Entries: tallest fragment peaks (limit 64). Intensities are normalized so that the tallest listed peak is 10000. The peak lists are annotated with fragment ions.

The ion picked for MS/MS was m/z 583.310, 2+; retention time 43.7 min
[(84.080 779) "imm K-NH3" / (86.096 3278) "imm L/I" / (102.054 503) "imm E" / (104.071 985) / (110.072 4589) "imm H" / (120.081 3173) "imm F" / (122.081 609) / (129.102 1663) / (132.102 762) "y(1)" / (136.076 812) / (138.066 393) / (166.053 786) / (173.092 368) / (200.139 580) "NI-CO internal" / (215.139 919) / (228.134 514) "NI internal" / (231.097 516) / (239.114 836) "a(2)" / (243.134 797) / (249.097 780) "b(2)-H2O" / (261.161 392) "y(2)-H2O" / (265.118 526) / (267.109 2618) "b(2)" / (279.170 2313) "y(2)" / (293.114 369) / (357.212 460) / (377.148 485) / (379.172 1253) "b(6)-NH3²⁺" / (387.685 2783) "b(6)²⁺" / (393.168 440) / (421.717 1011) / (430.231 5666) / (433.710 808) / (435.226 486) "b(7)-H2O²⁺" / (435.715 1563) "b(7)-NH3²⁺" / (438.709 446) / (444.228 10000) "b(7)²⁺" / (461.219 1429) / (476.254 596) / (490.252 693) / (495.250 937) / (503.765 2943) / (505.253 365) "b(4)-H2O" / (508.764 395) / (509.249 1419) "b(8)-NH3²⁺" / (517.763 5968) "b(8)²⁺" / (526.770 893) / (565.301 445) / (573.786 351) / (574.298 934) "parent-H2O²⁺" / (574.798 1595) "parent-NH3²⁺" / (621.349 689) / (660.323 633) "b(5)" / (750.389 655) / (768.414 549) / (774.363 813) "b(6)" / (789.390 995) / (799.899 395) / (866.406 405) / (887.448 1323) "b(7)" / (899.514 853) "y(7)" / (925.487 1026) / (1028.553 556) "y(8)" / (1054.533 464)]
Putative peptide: HEKQHNIFL
Probability correct: 99%
Molecular formula: C53H80N16O14 | Calculated monoisotopic mass: 1164.6040 Da | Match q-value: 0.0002 | Protein match: Kinesin-like protein KIF11 (KIF11, P52732) | Position in protein: 873-881 | Organism: Homo sapiens

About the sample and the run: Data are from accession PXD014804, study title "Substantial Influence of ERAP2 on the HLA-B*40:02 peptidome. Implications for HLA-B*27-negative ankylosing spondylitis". Sample organism: Homo sapiens. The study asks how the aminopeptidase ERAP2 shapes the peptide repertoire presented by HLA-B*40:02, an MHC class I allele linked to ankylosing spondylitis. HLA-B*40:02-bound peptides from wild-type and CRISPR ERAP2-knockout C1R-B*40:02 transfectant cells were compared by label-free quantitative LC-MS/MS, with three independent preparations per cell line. Recorded for this sample: strain: HMy2.C1R transfected with HLA-B*40:02; material: B lymphoblastoid cells; extract: HLA class I-bound peptides (W6/32 immunoaffinity, acid elution). A protease was not used on the sample before the peptides were measured. Instrument = Q Exactive; fragmentation = HCD.